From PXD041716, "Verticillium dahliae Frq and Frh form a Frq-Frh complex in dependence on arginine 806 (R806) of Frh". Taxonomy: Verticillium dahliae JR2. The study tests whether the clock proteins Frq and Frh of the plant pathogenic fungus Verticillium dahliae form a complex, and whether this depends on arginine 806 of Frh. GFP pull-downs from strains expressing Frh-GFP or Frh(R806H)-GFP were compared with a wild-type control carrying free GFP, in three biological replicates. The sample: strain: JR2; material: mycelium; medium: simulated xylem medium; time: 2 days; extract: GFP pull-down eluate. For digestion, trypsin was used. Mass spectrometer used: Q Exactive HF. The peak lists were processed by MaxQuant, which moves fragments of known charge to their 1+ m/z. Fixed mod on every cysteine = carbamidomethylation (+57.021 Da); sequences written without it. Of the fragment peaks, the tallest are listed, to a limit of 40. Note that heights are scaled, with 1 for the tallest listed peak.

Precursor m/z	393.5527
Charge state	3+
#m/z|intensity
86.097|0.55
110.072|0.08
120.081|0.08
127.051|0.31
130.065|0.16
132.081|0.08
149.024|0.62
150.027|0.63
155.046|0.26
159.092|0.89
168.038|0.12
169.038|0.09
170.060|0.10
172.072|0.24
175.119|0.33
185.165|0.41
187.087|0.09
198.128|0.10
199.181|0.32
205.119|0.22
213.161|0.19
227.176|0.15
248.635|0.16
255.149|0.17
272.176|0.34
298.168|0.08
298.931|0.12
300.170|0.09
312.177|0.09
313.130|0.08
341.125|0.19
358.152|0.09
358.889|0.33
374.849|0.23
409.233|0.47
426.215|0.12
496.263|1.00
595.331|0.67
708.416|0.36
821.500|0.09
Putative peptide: GNWLLVSPHR 0.99
Molecular formula: C54H83N17O13; Theoretical neutral mass: 1177.6356 Da; Precursor mass error: +0.5 ppm; Observed mass: 1177.636 Da; Stretches of unproven order: G1-N2
Fragment annotation: {"y_4+": 496.263, "imm W": 159.092, "y_5+": 595.331, "imm L/I": 86.097, "y_3+": 409.233, "LV-CO internal": 185.165, "y_6+": 708.416, "WL-CO internal": 272.176, "y_1+": 175.119, "LL-CO internal": 199.181, "b_2-NH3+": 155.046, "b_2+": 172.072, "y_3++": 205.119, "b_3-NH3+": 341.125, "LV internal": 213.161, "y_4++": 248.635, "LL internal": 227.176, "WL internal": 300.170, "y_2+": 312.177, "b_3+": 358.152, "y_7+": 821.500, "y_5++": 298.168, "imm H": 110.072}